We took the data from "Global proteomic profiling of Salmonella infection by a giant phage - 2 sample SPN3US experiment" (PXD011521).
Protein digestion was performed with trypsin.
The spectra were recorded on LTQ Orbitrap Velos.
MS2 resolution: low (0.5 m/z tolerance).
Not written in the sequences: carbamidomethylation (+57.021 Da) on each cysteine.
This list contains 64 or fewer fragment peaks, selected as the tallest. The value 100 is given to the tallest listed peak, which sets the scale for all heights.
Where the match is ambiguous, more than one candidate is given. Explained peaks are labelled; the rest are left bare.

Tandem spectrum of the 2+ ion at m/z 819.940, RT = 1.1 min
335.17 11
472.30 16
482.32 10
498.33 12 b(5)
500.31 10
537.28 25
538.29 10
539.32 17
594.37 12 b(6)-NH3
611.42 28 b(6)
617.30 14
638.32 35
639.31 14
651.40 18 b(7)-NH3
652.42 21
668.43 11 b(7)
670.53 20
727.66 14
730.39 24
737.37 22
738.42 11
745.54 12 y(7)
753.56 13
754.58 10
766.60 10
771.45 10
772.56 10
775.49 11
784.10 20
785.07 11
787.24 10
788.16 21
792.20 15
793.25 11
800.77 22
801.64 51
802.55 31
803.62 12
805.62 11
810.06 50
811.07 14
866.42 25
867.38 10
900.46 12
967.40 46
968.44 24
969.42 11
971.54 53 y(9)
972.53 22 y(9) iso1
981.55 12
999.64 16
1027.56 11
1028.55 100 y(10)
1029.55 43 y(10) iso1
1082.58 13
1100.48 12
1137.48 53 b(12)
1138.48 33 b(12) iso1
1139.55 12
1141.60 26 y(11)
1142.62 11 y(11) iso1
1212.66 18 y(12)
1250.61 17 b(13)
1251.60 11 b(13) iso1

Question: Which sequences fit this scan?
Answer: NALQALGPEGGEITLR
How sure: 99%

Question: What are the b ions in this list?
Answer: b5, b6, b7, b12 and b13.

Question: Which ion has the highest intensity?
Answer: The peak at m/z 1028.55 is y(10): the last 10 residues (GPEGGEITLR), charge 1+.

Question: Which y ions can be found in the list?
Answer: y7, y9, y10, y11 and y12.

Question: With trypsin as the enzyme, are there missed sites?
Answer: None were missed.